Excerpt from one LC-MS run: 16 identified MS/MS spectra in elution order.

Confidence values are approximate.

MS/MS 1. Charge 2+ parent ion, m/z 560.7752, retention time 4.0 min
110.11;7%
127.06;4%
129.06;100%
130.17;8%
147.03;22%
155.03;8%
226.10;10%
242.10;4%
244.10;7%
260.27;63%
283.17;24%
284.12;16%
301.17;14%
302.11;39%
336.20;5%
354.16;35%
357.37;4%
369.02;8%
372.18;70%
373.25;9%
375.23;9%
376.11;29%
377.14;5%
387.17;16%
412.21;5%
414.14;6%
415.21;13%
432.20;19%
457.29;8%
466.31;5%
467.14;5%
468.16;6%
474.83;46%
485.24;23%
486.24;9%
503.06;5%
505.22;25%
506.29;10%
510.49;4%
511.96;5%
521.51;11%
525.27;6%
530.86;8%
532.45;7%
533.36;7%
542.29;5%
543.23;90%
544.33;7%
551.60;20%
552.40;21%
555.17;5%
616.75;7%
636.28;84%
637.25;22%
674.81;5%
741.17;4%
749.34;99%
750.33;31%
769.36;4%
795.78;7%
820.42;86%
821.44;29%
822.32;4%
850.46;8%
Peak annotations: y4 376.11, y5 +E 505.22, y6 +M 636.28, y7 +I 749.34, y7 2+ 375.23, y8 +A 820.42, y9 2+ +K 474.83, y10 2+ +D 532.45, b3 +GDK 301.17, b4 +A 372.18, b5 +I 485.24, y3-NH3 302.11, b2-H2O 155.03, b3-H2O 283.17, b4-H2O 354.16, b5-NH3 468.16, a5 457.29, precursor-H2O 2+ 551.60, b4 isotope 373.25, y4 isotope 377.14, b5 isotope 486.24, y5 isotope 506.29, y6 isotope 637.25, y7 isotope 750.33, y8 isotope 821.44
Sequence: GDKAIMEGSGR (prob. 99%)

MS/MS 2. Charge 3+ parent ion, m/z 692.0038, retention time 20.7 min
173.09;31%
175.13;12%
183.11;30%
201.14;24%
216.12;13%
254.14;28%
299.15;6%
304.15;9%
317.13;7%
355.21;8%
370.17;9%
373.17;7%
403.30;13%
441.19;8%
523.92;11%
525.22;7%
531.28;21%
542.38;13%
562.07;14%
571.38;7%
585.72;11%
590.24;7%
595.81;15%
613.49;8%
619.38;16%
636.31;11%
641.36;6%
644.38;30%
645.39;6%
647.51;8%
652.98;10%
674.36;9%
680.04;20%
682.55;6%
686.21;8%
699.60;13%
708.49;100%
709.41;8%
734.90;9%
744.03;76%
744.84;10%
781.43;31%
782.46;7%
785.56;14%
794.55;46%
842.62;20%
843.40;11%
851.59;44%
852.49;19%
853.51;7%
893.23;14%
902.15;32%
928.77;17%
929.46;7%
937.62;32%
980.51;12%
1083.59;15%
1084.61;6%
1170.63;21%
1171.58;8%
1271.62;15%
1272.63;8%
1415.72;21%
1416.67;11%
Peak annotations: y1 +R 175.13, y2 +E 304.15, y3 +V 403.30, y4 +Q 531.28, y5 +L 644.38, y6 +H 781.43, y7 +A 852.49, y8 +Q 980.51, y9 +C 1083.59, y9 2+ 542.38, y10 +S 1170.63, y10 2+ 585.72, y11 +T 1271.62, y11 2+ 636.31, y12 2+ +S 680.04, y13 +G 1415.72, y13 2+ 708.49, y14 2+ +A 744.03, y15 2+ +T 794.55, y16 2+ +N 851.59, y17 2+ +T 902.15, y18 2+ +A 937.62, b2 +VT 201.14, b4 +AT 373.17, b14 2+ 647.51, y13-H2O 2+ 699.60, y14-H2O 2+ 734.90, y15-H2O 2+ 785.56, y16-H2O 2+ 842.62, b2-H2O 183.11, b3-H2O 254.14, b4-H2O 355.21, b6-NH3 571.38, b7-H2O 641.36, a2 173.09, precursor-H2O 3+ 686.21, y5 isotope 645.39, y6 isotope 782.46, y7 isotope 853.51, y9 isotope 1084.61, y10 isotope 1171.58, y11 isotope 1272.63, y13 isotope 1416.67
Sequence: VTATNTAGSTSCQAHLQVER (prob. 90%)

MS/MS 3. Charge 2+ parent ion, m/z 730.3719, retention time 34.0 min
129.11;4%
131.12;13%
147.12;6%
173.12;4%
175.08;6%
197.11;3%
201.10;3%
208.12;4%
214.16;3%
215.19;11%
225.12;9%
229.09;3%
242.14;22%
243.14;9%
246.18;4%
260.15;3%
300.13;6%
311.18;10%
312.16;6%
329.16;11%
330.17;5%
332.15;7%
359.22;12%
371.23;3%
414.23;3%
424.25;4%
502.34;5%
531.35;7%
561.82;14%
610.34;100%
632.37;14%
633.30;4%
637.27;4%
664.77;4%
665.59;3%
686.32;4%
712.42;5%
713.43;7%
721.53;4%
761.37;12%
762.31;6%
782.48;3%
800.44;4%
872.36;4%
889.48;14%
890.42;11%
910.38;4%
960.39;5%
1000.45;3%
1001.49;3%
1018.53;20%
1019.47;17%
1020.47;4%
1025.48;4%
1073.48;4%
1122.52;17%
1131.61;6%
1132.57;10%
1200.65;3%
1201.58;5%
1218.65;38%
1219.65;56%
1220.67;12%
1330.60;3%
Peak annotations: y1 +R 175.08, y2 +A 246.18, y3 +I 359.22, y5 +GD 531.35, y6 +T 632.37, y7 +E 761.37, y8 +Q 889.48, y9 +E 1018.53, y10 +L 1131.61, y11 +S 1218.65, b2 +LQ 242.14, b3 +S 329.16, y2-NH3 229.09, y8-NH3 872.36, y9-H2O 1000.45, y11-H2O 1200.65, y11-NH3 1201.58, b2-NH3 225.12, b3-H2O 311.18, b4-H2O 424.25, a2 214.16, a4 414.23, a7 800.44, precursor-H2O 2+ 721.53, y6 isotope 633.30, y7 isotope 762.31
Sequence: LQSLEQETGDIAR (prob. 99%)

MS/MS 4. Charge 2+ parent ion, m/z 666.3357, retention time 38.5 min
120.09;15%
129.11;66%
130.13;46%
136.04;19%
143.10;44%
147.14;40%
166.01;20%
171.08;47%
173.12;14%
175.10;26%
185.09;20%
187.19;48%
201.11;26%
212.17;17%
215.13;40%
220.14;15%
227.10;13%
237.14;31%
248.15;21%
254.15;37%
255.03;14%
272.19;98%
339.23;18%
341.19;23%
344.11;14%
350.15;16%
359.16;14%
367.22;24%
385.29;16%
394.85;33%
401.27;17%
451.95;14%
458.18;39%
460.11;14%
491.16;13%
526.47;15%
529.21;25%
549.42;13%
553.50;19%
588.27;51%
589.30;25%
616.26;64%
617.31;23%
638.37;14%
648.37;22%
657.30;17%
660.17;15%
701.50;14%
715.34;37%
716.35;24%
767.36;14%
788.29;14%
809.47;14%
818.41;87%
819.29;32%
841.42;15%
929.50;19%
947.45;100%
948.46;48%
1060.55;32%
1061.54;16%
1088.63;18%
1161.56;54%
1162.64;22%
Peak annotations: y1 +R 175.10, y3 +EP 401.27, y4 +G 458.18, y5 +A 529.21, y6 +S 616.26, y7 +V 715.34, y8 +C 818.41, y9 +E 947.45, y10 +L 1060.55, y11 +T 1161.56, b2 +AV 171.08, b4 +TL 385.29, b4-H2O 367.22, a2 143.10, b3-H2O or y2-H2O 254.15, y2 or b3 272.19, precursor-H2O 2+ 657.30, y8 isotope 819.29, y9 isotope 948.46, y10 isotope 1061.54, y11 isotope 1162.64
Sequence: AVTLECVSAGEPR (prob. 90%)

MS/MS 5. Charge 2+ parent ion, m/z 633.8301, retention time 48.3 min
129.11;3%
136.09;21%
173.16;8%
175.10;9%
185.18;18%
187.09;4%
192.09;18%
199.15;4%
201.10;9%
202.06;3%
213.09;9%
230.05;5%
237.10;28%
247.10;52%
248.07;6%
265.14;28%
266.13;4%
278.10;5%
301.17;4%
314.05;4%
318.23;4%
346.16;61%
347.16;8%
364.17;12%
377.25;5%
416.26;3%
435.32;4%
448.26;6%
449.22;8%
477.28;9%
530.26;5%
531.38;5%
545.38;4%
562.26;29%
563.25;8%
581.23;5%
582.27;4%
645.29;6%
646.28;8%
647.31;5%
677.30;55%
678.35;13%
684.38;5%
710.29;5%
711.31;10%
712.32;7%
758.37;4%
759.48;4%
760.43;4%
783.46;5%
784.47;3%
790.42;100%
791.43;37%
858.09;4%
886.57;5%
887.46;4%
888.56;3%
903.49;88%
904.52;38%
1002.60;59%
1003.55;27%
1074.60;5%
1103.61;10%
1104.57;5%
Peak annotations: y1 +R 175.10, y2 +C 278.10, y3 +V 377.25, y4 +A 448.26, y5 +N 562.26, y6 +D 677.30, y7 +L 790.42, y8 +I 903.49, y9 +V 1002.60, y10 +T 1103.61, b2 +YT 265.14, b3 +V 364.17, b4 +I 477.28, b2-H2O 247.10, b3-H2O 346.16, b10-H2O 1074.60, a2 237.10, a4 449.22, y5 isotope 563.25, y6 isotope 678.35, y7 isotope 791.43, y8 isotope 904.52, y9 isotope 1003.55, y10 isotope 1104.57
Sequence: YTVILDNAVCR (prob. 90%)

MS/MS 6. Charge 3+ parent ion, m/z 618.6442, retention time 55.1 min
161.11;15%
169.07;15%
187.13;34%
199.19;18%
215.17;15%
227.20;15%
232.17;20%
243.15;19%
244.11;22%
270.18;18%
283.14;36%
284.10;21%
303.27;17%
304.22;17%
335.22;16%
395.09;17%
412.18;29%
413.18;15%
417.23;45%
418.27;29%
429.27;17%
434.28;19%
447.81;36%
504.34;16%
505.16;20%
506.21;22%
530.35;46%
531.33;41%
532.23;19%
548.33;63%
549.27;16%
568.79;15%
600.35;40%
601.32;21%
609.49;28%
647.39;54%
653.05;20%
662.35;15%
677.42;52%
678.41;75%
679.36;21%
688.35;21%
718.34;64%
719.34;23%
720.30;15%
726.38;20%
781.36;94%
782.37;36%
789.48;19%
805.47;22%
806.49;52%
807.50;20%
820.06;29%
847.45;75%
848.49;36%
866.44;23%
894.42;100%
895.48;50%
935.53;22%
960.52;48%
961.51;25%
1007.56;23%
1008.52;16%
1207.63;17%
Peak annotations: y2 +GR 232.17, y3 +C 335.22, y4 +V 434.28, y5 +N 548.33, y6 +V 647.39, y7 +A 718.34, y8 +E 847.45, y9 +I 960.52, b2 +RS 244.11, b7 781.36, b8 +I 894.42, b8 2+ 447.81, b9 +I 1007.56, b9 2+ 504.34, b10 2+ +E 568.79, b11 +A 1207.63, y2-NH3 215.17, y4-NH3 417.23, y5-H2O 530.35, b2-NH3 227.20, y5 isotope 549.27, y7 isotope 719.34, b7 isotope 782.37, y8 isotope 848.49, b8 isotope 895.48, y9 isotope 961.51, b9 isotope 1008.52
Sequence: RSDTGTYIIEAVNVCGR (prob. 90%)

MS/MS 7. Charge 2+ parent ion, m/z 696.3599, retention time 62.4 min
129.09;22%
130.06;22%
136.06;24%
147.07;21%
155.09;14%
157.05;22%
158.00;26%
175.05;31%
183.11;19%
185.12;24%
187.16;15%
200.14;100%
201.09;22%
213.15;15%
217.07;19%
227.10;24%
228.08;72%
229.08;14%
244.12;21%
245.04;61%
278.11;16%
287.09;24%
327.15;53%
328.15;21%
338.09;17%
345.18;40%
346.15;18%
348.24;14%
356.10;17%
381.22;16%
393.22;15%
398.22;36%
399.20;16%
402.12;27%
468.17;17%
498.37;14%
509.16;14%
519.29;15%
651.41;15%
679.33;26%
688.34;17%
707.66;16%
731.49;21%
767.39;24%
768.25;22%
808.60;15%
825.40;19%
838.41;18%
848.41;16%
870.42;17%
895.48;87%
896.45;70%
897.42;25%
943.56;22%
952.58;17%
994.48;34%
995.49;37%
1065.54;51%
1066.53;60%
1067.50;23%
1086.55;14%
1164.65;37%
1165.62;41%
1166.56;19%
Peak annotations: y1 +R 175.05, y3 +GL 345.18, y7 767.39, y8 +A 838.41, y9 +G 895.48, y10 +V 994.48, y11 +A 1065.54, y12 +V 1164.65, b2 +NI 228.08, b3 +V 327.15, b4 +A 398.22, y1-H2O 157.05, b4-NH3 381.22, b12-H2O 1086.55, a2 200.14
Sequence: NIVAVGAGFCDGLR (prob. 90%)

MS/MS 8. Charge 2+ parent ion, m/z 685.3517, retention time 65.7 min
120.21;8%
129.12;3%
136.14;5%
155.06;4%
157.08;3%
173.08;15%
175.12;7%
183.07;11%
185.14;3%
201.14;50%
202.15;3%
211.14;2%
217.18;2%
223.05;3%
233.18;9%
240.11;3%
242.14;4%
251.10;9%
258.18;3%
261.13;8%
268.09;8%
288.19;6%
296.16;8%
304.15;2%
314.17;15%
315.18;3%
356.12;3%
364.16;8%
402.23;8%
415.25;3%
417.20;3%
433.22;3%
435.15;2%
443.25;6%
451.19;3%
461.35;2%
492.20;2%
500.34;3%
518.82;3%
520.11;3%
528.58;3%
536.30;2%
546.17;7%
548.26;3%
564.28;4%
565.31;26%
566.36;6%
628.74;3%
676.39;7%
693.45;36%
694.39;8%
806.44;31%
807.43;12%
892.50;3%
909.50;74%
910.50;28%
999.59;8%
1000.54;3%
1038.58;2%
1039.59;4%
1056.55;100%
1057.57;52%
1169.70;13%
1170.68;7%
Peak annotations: y1 +R 175.12, y2 +I 288.19, y3 +N 402.23, y4 +Y 565.31, y5 +Q 693.45, y6 +I 806.44, y7 +C 909.50, y8 +F 1056.55, y9 +I 1169.70, b2 +EA 201.14, b3 +I 314.17, b4 +F 461.35, b5 +C 564.28, y1-H2O 157.08, y4-NH3 548.26, y7-NH3 892.50, y8-H2O 1038.58, y8-NH3 1039.59, b2-H2O 183.07, b3-H2O 296.16, b4-H2O 443.25, b5-H2O 546.17, a2 173.08, a4 433.22, a5 536.30, immonium F 120.21, immonium Y 136.14, y4 isotope 566.36, y5 isotope 694.39, y6 isotope 807.43, y7 isotope 910.50, y8 isotope 1057.57, y9 isotope 1170.68
Sequence: EAIFCIQYNIR (prob. 90%)

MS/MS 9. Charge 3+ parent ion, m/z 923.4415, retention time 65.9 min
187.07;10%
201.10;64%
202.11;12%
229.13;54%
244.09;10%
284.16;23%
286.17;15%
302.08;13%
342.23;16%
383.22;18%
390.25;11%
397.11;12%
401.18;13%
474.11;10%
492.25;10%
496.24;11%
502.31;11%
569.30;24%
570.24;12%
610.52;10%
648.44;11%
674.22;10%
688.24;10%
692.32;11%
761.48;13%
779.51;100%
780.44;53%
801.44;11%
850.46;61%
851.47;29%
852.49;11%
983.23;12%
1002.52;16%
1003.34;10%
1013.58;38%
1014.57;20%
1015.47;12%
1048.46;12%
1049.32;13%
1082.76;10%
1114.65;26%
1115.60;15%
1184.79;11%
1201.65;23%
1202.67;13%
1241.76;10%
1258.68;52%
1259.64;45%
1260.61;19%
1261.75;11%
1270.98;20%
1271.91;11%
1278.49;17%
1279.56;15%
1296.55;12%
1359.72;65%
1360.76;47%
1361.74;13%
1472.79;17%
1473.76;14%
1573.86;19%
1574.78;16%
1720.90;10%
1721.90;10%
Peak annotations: y2 +HK 284.16, y5 +GEV 569.30, y7 +PI 779.51, y7 2+ 390.25, y8 +A 850.46, y9 +Y 1013.58, y10 +T 1114.65, y11 +S 1201.65, y12 +G 1258.68, y13 +T 1359.72, y14 +I 1472.79, y15 +T 1573.86, y16 +F 1720.90, y20 2+ 1082.76, y24 2+ 1270.98, b2 +VE 229.13, b3 +G 286.17, b4 +D 401.18, b5 +T 502.31, b7 +CS 692.32, b10 +LNE 1048.46, b12 +FT 1296.55, y7-H2O 761.48, b7-H2O 674.22, b12-H2O 1278.49, a2 201.10, y3 or b4-H2O 383.22, y22 2+ or b23-H2O 2+ 1184.79, y5 isotope 570.24, y7 isotope 780.44, y8 isotope 851.47, y9 isotope 1014.57, y10 isotope 1115.60, y11 isotope 1202.67, y12 isotope 1259.64, y13 isotope 1360.76, y14 isotope 1473.76, y15 isotope 1574.78, y16 isotope 1721.90
Sequence: VEGDTCSLNEFTITGSTYAPIGEVHK (prob. 90%)

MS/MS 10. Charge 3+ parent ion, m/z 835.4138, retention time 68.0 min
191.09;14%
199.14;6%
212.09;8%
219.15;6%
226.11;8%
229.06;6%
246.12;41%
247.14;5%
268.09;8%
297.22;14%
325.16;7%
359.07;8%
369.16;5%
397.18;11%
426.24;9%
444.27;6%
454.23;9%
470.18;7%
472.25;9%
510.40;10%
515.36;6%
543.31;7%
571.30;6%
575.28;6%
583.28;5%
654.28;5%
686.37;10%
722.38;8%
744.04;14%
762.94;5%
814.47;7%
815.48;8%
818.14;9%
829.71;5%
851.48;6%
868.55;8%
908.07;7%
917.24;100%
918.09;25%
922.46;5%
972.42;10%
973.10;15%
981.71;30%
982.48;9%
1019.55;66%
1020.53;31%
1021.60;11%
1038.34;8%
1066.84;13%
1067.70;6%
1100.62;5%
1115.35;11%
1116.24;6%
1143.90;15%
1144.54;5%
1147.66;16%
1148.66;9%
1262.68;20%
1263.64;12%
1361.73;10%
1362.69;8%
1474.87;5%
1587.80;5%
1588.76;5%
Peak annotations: y2 +AR 246.12, y5 +TID 575.28, y6 +F 722.38, y7 +E 851.48, y7 2+ 426.24, y8 +A 922.46, y9 +P 1019.55, y9 2+ 510.40, y10 +K 1147.66, y11 +D 1262.68, y12 +V 1361.73, y13 +I 1474.87, y15 2+ +GC 818.14, y16 2+ +T 868.55, y17 2+ +P 917.24, y18 2+ +E 981.71, y19 2+ +L 1038.34, y20 2+ +G 1066.84, y21 2+ +P 1115.35, y22 2+ +G 1143.90, b2 +AF 219.15, b6 543.31, y17-H2O 2+ 908.07, y18-H2O 2+ 972.42, b7-H2O 654.28, a2 191.09, a6 515.36, y9 isotope 1020.53, y10 isotope 1148.66, y11 isotope 1263.64, y12 isotope 1362.69
Sequence: AFGPGLEPTGCIVDKPAEFTIDAR (prob. 90%)

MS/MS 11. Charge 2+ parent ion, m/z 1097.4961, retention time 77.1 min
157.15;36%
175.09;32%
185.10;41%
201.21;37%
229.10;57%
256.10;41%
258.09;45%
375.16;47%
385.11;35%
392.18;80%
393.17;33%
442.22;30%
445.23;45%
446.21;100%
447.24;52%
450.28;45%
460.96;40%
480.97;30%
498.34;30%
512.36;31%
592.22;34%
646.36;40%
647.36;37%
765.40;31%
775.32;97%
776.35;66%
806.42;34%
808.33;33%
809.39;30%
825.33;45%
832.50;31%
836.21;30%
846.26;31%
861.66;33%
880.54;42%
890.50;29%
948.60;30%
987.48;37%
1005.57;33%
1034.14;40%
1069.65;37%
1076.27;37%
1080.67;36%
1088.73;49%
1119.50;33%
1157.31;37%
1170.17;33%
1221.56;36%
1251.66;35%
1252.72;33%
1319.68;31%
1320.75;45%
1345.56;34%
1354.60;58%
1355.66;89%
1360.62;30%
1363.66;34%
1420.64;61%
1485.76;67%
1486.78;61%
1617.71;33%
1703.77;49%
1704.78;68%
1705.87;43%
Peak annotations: y3 +VEK 375.16, y4 +A 446.21, y6 +SL 646.36, y7 +Y 809.39, y8 +A 880.54, y11 +NEQ 1251.66, y12 +C 1354.60, y13 +M 1485.76, y15 +SM 1703.77, b2 +LD 229.10, b3 +Y 392.18, a2 201.21, precursor-H2O 2+ 1088.73, y11 isotope 1252.72, y13 isotope 1486.78
Sequence: LDYVSMMCNEQAYSLAVEK (prob. 90%)

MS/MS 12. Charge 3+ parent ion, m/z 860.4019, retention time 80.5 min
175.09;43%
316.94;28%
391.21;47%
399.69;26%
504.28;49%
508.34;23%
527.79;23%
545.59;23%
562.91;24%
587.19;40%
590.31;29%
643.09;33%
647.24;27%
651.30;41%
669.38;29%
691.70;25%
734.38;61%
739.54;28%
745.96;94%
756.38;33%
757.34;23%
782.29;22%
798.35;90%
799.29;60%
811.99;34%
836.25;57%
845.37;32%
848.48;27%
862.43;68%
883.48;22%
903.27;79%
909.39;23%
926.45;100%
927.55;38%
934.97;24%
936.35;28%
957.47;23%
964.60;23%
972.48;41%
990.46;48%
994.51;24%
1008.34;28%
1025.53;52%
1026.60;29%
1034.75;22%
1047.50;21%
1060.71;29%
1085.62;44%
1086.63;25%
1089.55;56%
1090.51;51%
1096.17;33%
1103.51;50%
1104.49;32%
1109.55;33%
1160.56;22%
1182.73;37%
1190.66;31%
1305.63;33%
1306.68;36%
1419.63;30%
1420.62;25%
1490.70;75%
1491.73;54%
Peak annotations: y1 +R 175.09, y3 +TD 391.21, y4 +L 504.28, y5 +M[+15.9949] 651.30, y6 +F 798.35, y6 2+ 399.69, y7 +Q 926.45, y8 +Y 1089.55, y8 2+ 545.59, y9 +A 1160.56, b7 756.38, b9 +FS 990.46, b10 +I 1103.51, b11 +S 1190.66, b12 +D 1305.63, b13 +N 1419.63, b14 +A 1490.70, b14 2+ 745.96, y7-NH3 909.39, b9-H2O 972.48, y6 isotope 799.29, y7 isotope 927.55, b10 isotope 1104.49, b13 isotope 1420.62, b14 isotope 1491.73
Sequence: [-17.0265]-QEAPPHIFSISDNAYQFM[+15.9949]LTDR (prob. 99%)

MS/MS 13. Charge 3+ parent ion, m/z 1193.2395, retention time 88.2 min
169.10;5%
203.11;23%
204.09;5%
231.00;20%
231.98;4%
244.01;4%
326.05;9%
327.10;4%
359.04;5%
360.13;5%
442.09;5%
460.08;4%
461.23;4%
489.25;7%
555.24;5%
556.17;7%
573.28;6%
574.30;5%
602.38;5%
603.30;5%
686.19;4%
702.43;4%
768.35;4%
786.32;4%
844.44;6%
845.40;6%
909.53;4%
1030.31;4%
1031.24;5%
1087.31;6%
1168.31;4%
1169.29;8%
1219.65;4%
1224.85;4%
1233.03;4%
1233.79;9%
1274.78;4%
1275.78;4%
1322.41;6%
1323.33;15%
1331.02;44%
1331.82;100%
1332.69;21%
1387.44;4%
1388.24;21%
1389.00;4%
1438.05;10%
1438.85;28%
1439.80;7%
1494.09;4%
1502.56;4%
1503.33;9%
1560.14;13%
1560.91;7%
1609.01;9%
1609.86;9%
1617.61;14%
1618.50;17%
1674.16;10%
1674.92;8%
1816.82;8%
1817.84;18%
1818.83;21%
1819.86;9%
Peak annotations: y18 2+ 1031.24, y20 2+ +YL 1169.29, y21 2+ +E 1233.79, y23 2+ +PV 1331.82, y24 2+ +L 1388.24, y25 2+ +T 1438.85, y26 2+ +E 1503.33, y27 2+ +N 1560.14, y28 2+ +D 1617.61, y29 2+ +I 1674.16, b2 +VM 231.00, b5 +IDN 573.28, b6 +E 702.43, b3-H2O 326.05, b5-H2O 555.24, b5-NH3 556.17, b7-NH3 786.32, a2 203.11, y28-H2O 2+ or y13 1609.01
Sequence: VMIDNETLPVEYLGGKPLCMNQYYQILSSCR (prob. 90%)

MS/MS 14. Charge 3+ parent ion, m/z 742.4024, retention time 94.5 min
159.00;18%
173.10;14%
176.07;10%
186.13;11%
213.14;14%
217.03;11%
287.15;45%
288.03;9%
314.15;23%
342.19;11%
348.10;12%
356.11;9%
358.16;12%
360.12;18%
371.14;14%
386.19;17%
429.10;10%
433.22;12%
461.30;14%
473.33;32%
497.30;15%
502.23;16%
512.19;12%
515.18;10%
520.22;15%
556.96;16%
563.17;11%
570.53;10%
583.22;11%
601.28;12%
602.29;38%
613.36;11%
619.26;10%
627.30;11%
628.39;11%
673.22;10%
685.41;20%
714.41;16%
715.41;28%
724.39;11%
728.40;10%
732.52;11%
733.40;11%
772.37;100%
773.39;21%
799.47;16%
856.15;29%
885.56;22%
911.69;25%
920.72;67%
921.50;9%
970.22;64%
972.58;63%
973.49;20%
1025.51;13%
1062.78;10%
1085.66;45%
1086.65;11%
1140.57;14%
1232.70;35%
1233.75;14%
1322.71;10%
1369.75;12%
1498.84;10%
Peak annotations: y3 +NAR 360.12, y4 +I 473.33, y5 +E 602.29, y6 +L 715.41, y7 +G 772.37, y8 +L 885.56, y9 +S 972.58, y10 +L 1085.66, y11 +F 1232.70, y12 +H 1369.75, y12 2+ 685.41, y13 +E 1498.84, y14 2+ +V 799.47, y15 2+ +I 856.15, y16 2+ +E 920.72, y17 2+ +V 970.22, y19 2+ +GQ 1062.78, b2 +TG 159.00, b3 +Q 287.15, b4 +V 386.19, b5 +E 515.18, b10 1140.57, b11 2+ +L 627.30, y3-H2O 342.19, y16-H2O 2+ 911.69, b12-H2O 1322.71, a4 or y6 2+ 358.16, b9 2+ or b5-H2O 497.30, y7 isotope 773.39, y9 isotope 973.49, y10 isotope 1086.65, y11 isotope 1233.75
Sequence: TGQVEIVEHFLSLGLEINAR (prob. 99%)

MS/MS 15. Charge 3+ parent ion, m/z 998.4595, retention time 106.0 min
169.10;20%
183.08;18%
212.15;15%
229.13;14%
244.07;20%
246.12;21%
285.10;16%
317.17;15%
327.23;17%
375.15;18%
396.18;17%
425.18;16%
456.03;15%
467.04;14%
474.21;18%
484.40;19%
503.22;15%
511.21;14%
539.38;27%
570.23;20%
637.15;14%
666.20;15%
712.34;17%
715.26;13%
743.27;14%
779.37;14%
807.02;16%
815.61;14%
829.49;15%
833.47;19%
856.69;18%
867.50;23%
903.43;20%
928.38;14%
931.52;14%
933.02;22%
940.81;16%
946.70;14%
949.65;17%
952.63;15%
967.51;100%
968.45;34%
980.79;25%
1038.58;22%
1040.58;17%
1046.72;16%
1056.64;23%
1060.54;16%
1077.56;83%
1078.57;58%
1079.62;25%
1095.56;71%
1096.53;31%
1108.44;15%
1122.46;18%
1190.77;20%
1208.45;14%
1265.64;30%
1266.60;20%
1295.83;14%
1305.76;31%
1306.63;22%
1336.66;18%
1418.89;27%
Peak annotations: y6 712.34, y9 +PSA 967.51, y9 2+ 484.40, y10 +A 1038.58, y11 +G 1095.56, y13 +GL 1265.64, y14 +A 1336.66, b2 +EN 244.07, b3 +M 375.15, b4 +V 474.21, b8 1040.58, b14 2+ 829.49, y11-H2O 1077.56, y9 isotope 968.45, y11-H2O isotope 1078.57, y11 isotope 1096.53, y13 isotope 1266.60
Sequence: ENMVYQFQVAAMNMAGLGAPSAVSECFK (prob. 90%)

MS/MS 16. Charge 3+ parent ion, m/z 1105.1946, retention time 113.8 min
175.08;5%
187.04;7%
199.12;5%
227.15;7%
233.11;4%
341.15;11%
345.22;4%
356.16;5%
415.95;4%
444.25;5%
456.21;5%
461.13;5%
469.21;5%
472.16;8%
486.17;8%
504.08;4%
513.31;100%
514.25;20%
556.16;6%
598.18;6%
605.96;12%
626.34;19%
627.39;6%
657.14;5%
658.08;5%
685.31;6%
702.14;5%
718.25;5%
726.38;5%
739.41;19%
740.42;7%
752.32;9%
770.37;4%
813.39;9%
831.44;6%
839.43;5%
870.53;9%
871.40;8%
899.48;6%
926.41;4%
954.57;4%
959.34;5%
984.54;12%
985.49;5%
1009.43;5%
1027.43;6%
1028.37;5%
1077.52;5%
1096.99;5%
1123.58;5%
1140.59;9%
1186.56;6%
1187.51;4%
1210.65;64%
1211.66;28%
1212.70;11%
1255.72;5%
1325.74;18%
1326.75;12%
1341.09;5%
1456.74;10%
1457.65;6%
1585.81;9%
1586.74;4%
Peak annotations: y1 +R 175.08, y3 +GL 345.22, y5 +PA 513.31, y6 +L 626.34, y7 +L 739.41, y8 +M 870.53, y9 +N 984.54, y11 +PE 1210.65, y11 2+ 605.96, y12 +D 1325.74, y13 +M 1456.74, y14 +E 1585.81, b7 770.37, b8 +E 899.48, b9 +Q 1027.43, b10 +L 1140.59, b11 +D 1255.72, b7-H2O 752.32, b9-H2O 1009.43, b10-NH3 1123.58, y5 isotope 514.25, y6 isotope 627.39, y7 isotope 740.42, y9 isotope 985.49, b9 isotope 1028.37, y11 isotope 1211.66, y12 isotope 1326.75, y13 isotope 1457.65, y14 isotope 1586.74
Sequence: TLSPEELEQLDCELQEMDPENMLLPAGLR (prob. 90%)

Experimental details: The specimen is from Homo sapiens. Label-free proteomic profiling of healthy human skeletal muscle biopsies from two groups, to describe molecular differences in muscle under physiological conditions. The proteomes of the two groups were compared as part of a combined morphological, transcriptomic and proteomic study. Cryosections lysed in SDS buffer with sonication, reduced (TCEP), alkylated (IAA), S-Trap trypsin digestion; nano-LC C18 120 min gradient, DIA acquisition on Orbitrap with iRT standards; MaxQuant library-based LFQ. Sample details: material: skeletal muscle biopsy; clinical group: healthy (no neuromuscular disorder); extract: whole tissue protein lysate, tryptic digest. Protein digestion was performed with trypsin. Spectra from Orbitrap Fusion Lumos, fragmentation method HCD. Fragment masses are of low resolution, good to about 0.5 m/z.